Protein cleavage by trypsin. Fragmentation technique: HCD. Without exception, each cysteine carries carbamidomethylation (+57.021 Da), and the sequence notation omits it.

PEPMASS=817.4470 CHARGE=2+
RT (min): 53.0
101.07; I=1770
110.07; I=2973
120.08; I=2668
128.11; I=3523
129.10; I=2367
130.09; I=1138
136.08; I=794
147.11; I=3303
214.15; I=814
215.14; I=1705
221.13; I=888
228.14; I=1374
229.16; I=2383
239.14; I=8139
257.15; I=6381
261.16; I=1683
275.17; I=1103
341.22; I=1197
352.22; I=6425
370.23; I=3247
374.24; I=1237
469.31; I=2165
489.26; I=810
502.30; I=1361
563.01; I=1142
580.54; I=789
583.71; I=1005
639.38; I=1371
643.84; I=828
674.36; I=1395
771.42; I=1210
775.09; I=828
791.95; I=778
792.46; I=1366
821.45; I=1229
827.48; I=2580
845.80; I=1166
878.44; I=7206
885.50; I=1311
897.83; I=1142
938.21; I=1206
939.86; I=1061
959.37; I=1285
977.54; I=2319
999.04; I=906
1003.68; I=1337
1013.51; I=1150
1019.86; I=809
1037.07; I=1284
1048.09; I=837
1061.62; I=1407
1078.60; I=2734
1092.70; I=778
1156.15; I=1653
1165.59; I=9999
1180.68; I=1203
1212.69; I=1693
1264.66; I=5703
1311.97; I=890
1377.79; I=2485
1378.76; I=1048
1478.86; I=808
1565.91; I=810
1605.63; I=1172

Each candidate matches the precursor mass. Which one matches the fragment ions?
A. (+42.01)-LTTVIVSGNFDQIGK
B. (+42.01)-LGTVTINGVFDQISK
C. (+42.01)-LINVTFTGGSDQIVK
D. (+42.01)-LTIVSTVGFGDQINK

The answer is (+42.01)-LTIVSTVGFGDQINK, option D. The counts of b and y ions that match are 3 for A, 1 for B, 1 for C and 11 for D.

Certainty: 99%
Assignments: 101.07 [Q immonium] | 120.08 [F immonium] | 128.11 [a1] | 129.10 [y1-H2O] | 130.09 [y1-NH3] | 147.11 [y1] | 215.14 [internal TI] | 228.14 [internal IN] | 229.16 [a2] | 239.14 [b2-H2O] | 257.15 [b2] | 261.16 [y2] | 352.22 [b3-H2O] | 370.23 [b3] | 374.24 [y3] | 469.31 [b4] | 489.26 [y9(2+)] | 502.30 [y4] | 639.38 [b6-H2O] | 878.44 [y8] | 1165.59 [y11] | 1264.66 [y12]